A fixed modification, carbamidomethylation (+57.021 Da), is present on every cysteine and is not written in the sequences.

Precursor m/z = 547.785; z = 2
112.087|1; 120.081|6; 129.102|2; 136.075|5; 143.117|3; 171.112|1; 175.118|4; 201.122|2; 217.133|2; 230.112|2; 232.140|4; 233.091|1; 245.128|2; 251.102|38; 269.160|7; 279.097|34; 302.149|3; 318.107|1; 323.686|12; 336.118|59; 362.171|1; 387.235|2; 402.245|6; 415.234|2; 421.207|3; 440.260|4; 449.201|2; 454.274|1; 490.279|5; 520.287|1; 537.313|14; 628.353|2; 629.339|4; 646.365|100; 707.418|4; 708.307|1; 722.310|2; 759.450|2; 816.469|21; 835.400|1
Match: DYGLPFGIGR (0.99)
Mods: none | Molecular formula: C51H75N13O14 | Intensity explained: 86% | Backbone bonds with an ion: 6 of 9 | Protein's organism: Marchantia polymorpha
Annotation:
112.087|1 [immonium R-NH3]; 120.081|6 [immonium F]; 129.102|2 [?]; 136.075|5 [immonium Y]; 143.117|3 [GL-CO internal]; 171.112|1 [GL internal]; 175.118|4 [y1]; 201.122|2 [?]; 217.133|2 [PF-CO internal]; 230.112|2 [?]; 232.140|4 [y2]; 233.091|1 [?]; 245.128|2 [PF internal]; 251.102|38 [a2]; 269.160|7 [?]; 279.097|34 [b2]; 302.149|3 [PFG internal]; 318.107|1 [b3-H2O]; 323.686|12 [y6²⁺]; 336.118|59 [b3]; 362.171|1 [?]; 387.235|2 [?]; 402.245|6 [y4]; 415.234|2 [GLPF internal]; 421.207|3 [a4]; 440.260|4 [?]; 449.201|2 [b4]; 454.274|1 [?]; 490.279|5 [?]; 520.287|1 [?]; 537.313|14 [?]; 628.353|2 [?]; 629.339|4 [y6-NH3]; 646.365|100 [y6]; 707.418|4 [?]; 708.307|1 [?]; 722.310|2 [?]; 759.450|2 [y7]; 816.469|21 [y8]; 835.400|1 [?]
Likely co-fragmented peptide: M[Oxidation]LGQFELVGIPPAPR [z=3] - y4 440.260, y5 537.313, y7 707.418, b6 722.310, b7 835.400

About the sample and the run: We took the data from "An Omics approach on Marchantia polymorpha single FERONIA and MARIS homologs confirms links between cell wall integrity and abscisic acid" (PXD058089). Sample from Marchantia polymorpha. Conditions of this sample: run type: fraction series; material: thallus with rhizoids; pooled conditions: Tak-1, Tak-2, Mpfer-1, Mpmri-1; extract: strong cation exchange fractionation; fraction: SCX fraction 8. The digesting enzyme was trypsin. Mass spectrometer: Q Exactive Plus. Fragmentation method: HCD.